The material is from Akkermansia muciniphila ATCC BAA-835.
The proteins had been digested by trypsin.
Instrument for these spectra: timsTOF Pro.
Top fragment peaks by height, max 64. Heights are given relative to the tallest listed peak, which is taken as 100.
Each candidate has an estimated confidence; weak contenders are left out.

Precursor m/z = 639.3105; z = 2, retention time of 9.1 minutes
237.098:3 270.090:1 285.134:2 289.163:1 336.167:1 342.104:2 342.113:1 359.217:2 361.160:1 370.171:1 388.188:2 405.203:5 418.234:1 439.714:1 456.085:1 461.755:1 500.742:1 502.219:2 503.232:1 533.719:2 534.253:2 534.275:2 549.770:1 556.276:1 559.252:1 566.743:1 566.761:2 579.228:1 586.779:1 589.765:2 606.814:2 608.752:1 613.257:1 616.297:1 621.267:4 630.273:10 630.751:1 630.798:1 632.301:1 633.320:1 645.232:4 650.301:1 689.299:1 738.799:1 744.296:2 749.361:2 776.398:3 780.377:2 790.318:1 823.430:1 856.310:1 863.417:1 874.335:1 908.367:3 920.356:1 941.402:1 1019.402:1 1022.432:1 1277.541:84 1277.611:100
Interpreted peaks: 776.398 y7 | 502.219 b4 | 559.252 b5 +G | 630.273 b6 +A | 790.318 b7 +C[Carbamidomethyl] | 370.171 b3-NH3 | 613.257 b6-NH3 | 630.798 precursor-NH3^2 | 1277.611 precursor
Candidates:
* RTEDGAC[Carbamidomethyl]EVLK 90%
Chemical formula: C51H88N16O20S | Monoisotopic mass: 1276.6082 Da | Error: -1.3 ppm | Intensity explained: 43% | Backbone bonds with an ion: 4 of 10 | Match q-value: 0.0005 | Neutral mass: 1276.606 Da